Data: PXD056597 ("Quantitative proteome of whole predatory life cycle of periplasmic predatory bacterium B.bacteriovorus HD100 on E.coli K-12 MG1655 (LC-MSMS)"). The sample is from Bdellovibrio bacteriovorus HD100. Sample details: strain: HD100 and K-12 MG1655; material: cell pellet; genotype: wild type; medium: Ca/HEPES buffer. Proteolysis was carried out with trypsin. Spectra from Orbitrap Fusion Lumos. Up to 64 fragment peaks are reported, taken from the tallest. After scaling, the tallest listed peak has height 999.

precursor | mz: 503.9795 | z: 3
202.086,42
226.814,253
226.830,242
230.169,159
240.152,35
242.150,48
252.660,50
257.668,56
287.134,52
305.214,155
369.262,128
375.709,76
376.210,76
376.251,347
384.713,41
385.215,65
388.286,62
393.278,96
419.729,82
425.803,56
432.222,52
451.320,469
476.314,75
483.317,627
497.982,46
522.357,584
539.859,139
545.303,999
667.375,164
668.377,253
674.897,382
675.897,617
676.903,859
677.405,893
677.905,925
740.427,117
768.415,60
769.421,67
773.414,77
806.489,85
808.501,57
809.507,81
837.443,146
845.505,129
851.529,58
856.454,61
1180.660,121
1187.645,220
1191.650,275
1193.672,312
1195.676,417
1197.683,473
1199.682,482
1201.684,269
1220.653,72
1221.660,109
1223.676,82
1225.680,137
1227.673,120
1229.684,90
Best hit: [+304.2071]-K[+304.2071]LDLQER (likely)
Fragment matches:
287.134 y2-NH3
305.214 cleaved tag
369.262 b1^2
425.803 b2^2
432.222 y3
483.317 b3^2
539.859 b4^2
545.303 y4
773.414 y6